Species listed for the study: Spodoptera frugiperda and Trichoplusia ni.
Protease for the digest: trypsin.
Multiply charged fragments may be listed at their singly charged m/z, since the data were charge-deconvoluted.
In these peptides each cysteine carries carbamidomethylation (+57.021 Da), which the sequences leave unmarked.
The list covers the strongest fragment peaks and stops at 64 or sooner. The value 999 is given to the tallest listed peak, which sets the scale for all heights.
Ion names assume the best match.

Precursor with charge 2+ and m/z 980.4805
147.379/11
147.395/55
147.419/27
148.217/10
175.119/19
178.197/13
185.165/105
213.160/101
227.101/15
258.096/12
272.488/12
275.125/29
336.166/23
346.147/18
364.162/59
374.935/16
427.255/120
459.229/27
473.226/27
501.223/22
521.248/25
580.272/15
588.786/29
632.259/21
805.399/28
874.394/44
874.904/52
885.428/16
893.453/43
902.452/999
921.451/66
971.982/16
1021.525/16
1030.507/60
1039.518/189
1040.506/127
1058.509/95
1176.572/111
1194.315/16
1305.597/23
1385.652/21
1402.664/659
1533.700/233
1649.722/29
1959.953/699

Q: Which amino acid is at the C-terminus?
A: Arginine, i.e. R.

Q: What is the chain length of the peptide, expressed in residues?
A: Residue count: 18.

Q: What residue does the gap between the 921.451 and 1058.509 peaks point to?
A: Observed 137.058, residue mass 137.059, matched to histidine (H).

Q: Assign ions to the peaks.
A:
175.119 y1
185.165 a2
213.160 b2
227.101 internal PE
275.125 internal HH
364.162 internal PEH
427.255 b4
501.223 internal PEHH
521.248 y5
580.272 y11-NH3^2
588.786 y11^2
805.399 y8
874.394 y16^2
885.428 y9-NH3
893.453 a8
902.452 y9
921.451 b8
971.982 precursor-NH3^2
1030.507 a9
1039.518 y10
1040.506 b9-H2O
1058.509 b9
1176.572 y11
1305.597 y12
1385.652 y13-NH3
1402.664 y13
1533.700 y14
1959.953 precursor

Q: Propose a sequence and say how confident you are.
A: LVVDMPEHHPGNLGGTMR [secure]

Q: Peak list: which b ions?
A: b2, b4, b8 and b9.

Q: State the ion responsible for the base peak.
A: The annotation at m/z 902.452 is y9, which stands for the last 9 residues (PGNLGGTMR), charge 1+.